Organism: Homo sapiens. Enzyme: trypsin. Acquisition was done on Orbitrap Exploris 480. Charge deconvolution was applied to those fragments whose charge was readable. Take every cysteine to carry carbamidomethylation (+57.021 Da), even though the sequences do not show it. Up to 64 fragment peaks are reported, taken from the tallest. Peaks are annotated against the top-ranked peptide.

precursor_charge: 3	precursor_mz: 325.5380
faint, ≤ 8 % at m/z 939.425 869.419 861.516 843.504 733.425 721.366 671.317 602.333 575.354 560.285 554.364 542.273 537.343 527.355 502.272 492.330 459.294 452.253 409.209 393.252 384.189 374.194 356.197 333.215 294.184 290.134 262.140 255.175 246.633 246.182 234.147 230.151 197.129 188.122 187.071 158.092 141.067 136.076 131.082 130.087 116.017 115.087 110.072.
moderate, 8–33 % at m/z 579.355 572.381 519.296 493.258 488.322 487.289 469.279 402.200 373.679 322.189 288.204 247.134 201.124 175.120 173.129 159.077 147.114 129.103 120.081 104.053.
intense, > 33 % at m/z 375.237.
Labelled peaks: 175.120 y1 +R, 288.204 y2 +I, 375.237 y3 +S, 188.122 y3^2, 488.322 y4 +L, 575.354 y5 +S, 733.425 y7 +GT, 861.516 y8 +K, 487.289 b5, 158.092 y1-17, 843.504 y8-18, 469.279 b5-18, 459.294 a5
Sequences that fit:
  IKGTSLSIR: 99%
Molecular formula: C42H79N13O13; Precursor error: +0.1 ppm; Matched intensity: 39%; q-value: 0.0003; Protein match: Alpha-2-macroglobulin (A2M, Q7SIH1); Position in protein: 414-422; Protein's organism: Bos taurus; Precursor neutral mass: 973.592 Da; Residues whose order the peaks leave open: G3-T4